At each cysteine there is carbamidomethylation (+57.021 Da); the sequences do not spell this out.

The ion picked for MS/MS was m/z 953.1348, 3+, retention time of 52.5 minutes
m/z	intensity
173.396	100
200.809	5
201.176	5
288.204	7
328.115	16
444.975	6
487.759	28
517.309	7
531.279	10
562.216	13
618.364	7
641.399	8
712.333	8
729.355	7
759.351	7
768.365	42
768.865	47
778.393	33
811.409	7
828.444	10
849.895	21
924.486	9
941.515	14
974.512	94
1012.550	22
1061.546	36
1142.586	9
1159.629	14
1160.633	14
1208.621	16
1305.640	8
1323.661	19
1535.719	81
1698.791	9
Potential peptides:
#1 EFAGNPIVLAFYPDDFSPVCTTQLR, confident, 99%
PTMs: only the fixed ones; Precursor error: +1.2 ppm; Explained intensity: 82%; Bond coverage: 13 of 24; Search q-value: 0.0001; Neutral mass: 2856.383 Da
Peak annotations:
mz,ion
974.512,y(8)
1535.719,y(13)
768.865,y(13)++ isotope
768.365,y(13)++
1061.546,y(9)
778.393,y(6)
487.759,y(8)++
1012.550,b(10)
849.895,y(14)++
1323.661,y(11)
1208.621,y(10)
328.115,internal PDD
1160.633,b(11) isotope
941.515,b(9)
1159.629,b(11)
562.216,internal PDDFS
531.279,y(9)++
924.486,b(9)-NH3
1142.586,b(11)-NH3
1698.791,y(14)
1305.640,b(12)-NH3
712.333,b(7)-NH3
811.409,b(8)-NH3
759.351,y(13)-H2O++
618.364,y(5)
288.204,y(2)
517.309,y(4)
729.355,b(7)

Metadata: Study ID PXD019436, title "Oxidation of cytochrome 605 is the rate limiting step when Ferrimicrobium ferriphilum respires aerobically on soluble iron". Taxon: Ferrimicrobium acidiphilum DSM 19497. Sample details: run type: fraction series; strain: DSM 19497; material: cells; fraction: basic reverse phase fraction 02. Proteins were proteolysed with trypsin. Instrument: Orbitrap Fusion; fragmentation: HCD.